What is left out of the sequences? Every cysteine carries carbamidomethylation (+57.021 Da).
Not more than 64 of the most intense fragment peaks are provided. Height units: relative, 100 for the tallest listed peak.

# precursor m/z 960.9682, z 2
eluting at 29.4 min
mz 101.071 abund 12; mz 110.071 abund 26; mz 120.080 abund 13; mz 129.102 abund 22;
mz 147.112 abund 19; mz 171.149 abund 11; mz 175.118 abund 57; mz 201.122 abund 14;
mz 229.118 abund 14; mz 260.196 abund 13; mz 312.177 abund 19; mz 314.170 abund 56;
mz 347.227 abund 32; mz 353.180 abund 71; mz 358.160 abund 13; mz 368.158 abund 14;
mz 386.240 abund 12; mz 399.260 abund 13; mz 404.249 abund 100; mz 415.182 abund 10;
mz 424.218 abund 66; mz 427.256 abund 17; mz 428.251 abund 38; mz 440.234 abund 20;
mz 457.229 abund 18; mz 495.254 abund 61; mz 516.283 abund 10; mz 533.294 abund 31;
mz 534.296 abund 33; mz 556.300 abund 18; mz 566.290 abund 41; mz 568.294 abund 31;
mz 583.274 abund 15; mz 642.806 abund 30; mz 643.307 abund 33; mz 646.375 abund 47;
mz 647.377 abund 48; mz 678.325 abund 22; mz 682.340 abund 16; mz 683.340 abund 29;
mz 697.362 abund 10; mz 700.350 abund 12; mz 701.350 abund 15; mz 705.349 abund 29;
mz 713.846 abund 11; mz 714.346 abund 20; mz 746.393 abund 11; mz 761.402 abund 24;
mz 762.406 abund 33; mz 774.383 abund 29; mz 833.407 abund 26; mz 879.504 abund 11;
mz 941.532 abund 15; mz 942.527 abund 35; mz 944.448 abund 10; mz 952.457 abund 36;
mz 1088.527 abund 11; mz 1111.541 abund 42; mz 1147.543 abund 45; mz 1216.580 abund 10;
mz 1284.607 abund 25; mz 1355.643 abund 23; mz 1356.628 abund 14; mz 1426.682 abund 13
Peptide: [Gln->pyro-Glu]-QLQAAAAHWQQHQQHR
Posterior probability: 99%
Monoisotopic mass: 1919.9252 Da | Precursor mass error: -1.7 ppm | Backbone bonds with an ion: 12 of 15 | Taxon: Homo sapiens | Precursor neutral mass: 1919.922 Da | Residues whose order the peaks leave open: Q1-Q3, W9-Q10
Peak assignments: 175.12 = y_1; 312.18 = y_2; 440.23 = y_3; 568.29 = y_4; 705.35 = y_5; 833.41 = y_6; 1147.54 = y_8; 1284.61 = y_9; 642.81 = y_9++; 1355.64 = y_10; 678.33 = y_10++; 1426.68 = y_11; 713.85 = y_11++; 353.18 = b_3; 424.22 = b_4; 495.25 = b_5; 566.29 = b_6; 774.38 = b_8; 1088.53 = b_10; 1216.58 = b_11; 944.45 = y_7-NH3; 746.39 = a_8; 952.46 = precursor-NH3++; 101.07 = Imm-Q; 110.07 = Imm-H; 643.31 = y_9++ isotope

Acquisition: Material from Homo sapiens was analysed. Recorded for this sample: run type: fraction series; strain: MHCC97H; material: cells; health: hepatocellular carcinoma; method: Q Exactive, data-dependent LC-MS/MS. Fragmentation: HCD.